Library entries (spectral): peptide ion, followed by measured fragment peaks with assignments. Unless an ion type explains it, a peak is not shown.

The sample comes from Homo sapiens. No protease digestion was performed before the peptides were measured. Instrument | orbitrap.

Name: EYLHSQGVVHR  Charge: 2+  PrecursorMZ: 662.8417
110.071 | 70% H immonium / 112.087 | 2% R-NH3 immonium / 136.076 | 9% Y immonium / 158.092 | 2% y1-NH3 / 175.119 | 25% y1 / 223.155 | 5% internal LH-CO /
225.098 | 9% internal HS / 251.151 | 9% internal LH / 265.119 | 33% a2 / 275.103 | 4% b2-H2O / 293.113 | 15% b2 / 295.151 | 5% y2-NH3 /
312.178 | 6% y2 / 372.187 | 2% internal SQGV / 394.219 | 2% y3-NH3 / 411.246 | 7% y3 / 414.213 | 2% internal YLH / 510.315 | 2% y4 /
515.261 | 3% a4 / 525.246 | 3% b4-H2O / 543.256 | 4% b4 / 567.336 | 18% y5 / 598.321 | 2% y10++ / 612.278 | 2% b5-H2O /
630.288 | 2% b5 / 678.367 | 8% y6-NH3 / 695.394 | 25% y6 / 764.414 | 4% y7-H2O / 765.399 | 9% y7-NH3 / 782.426 | 100% y7 /
797.358 | 2% b7-H2O / 896.423 | 2% b8-H2O / 901.476 | 23% y8-H2O / 902.459 | 5% y8-NH3 / 914.434 | 2% b8 / 919.485 | 82% y8 /
995.495 | 2% b9-H2O / 1014.561 | 3% y9-H2O / 1032.568 | 16% y9 / 1324.675 | 5% prec
How sure: confident

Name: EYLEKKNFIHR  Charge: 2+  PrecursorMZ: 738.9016
110.071 | 39% H immonium / 112.087 | 5% R-NH3 immonium / 120.081 | 13% F immonium / 136.076 | 34% Y immonium / 175.119 | 46% y1 / 215.139 | 10% internal LE-CO /
243.134 | 10% internal LE / 257.198 | 6% internal KK / 265.119 | 66% a2 / 275.103 | 9% b2-H2O / 293.113 | 49% b2 / 295.152 | 7% y2-NH3 /
312.178 | 13% y2 / 388.187 | 9% b3-H2O / 406.197 | 8% b3 / 425.263 | 9% y3 / 463.271 | 5% y7-NH3++ / 572.330 | 16% y4 /
592.847 | 8% y9++ / 669.346 | 8% y5-NH3 / 686.373 | 68% y5 / 797.443 | 6% y6-NH3 / 814.468 | 96% y6 / 925.538 | 10% y7-NH3 /
942.563 | 100% y7 / 1053.596 | 11% y8-H2O / 1054.587 | 5% y8-NH3 / 1071.606 | 83% y8 / 1184.689 | 31% y9 / 1347.753 | 12% y10
How sure: confident

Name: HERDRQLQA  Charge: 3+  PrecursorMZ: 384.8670
84.045 | 21% E-H2O immonium / 86.097 | 16% L/I immonium / 90.056 | 15% y1 / 101.071 | 10% Q immonium / 110.072 | 39% H immonium / 201.087 | 13% y2-NH3 /
269.622 | 5% b4++ / 347.672 | 10% b5++ / 411.699 | 7% b6++ / 459.729 | 5% b7-NH3++ / 499.754 | 19% y8-NH3++ / 508.268 | 5% y8++ /
523.761 | 3% b8-NH3++ / 532.274 | 6% b8++ / 805.368 | 30% b6-NH3 / 822.395 | 18% b6 / 907.484 | 100% a7 / 935.480 | 43% b7
How sure: confident